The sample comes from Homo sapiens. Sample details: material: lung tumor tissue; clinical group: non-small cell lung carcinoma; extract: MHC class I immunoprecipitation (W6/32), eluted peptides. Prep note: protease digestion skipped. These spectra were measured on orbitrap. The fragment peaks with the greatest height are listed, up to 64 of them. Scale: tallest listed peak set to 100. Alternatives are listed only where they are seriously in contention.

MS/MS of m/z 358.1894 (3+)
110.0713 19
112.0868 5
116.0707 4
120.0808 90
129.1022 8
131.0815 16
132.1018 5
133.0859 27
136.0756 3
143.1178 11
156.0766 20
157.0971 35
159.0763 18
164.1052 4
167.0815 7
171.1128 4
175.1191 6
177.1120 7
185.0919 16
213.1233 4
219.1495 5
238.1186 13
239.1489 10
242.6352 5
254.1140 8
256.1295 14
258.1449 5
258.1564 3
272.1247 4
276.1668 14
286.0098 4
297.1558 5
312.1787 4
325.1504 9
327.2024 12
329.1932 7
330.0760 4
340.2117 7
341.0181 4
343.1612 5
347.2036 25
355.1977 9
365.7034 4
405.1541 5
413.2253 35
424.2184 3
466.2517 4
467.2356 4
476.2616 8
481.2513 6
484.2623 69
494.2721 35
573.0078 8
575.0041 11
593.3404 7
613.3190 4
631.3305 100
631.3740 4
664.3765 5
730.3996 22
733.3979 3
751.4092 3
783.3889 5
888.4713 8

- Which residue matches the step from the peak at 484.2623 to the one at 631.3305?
  With a residue mass of 147.0684, phenylalanine (F) matches the gap of 147.0682.

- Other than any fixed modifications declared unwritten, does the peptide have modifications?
  No reportable modification.

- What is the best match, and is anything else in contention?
  SPSAVFATRH (99%)

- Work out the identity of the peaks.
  {"y1": 156.0766, "y2": 312.1787, "y3": 413.2253, "y4": 484.2623, "y4++": 242.6352, "y5": 631.3305, "y6": 730.3996, "y6++": 365.7034, "y8": 888.4713, "b2": 185.0919, "b3": 272.1247, "b4": 343.1612, "y4-H2O": 466.2517, "y4-NH3": 467.2356, "y5-H2O": 613.3190, "b2-H2O": 167.0815, "b3-H2O": 254.1140, "b4-H2O": 325.1504, "b5-H2O": 424.2184, "a2": 157.0971, "SA-CO internal": 131.0815, "AV-CO internal": 143.1178, "SA internal": 159.0763, "AV internal": 171.1128, "PSA-H2O internal": 238.1186, "PSA internal": 256.1295, "SAV internal": 258.1449, "TR internal": 258.1564, "ATR internal": 329.1932, "PSAV internal": 355.1977, "FATR internal": 476.2616, "immonium H": 110.0713, "immonium R-NH3": 112.0868, "immonium F": 120.0808}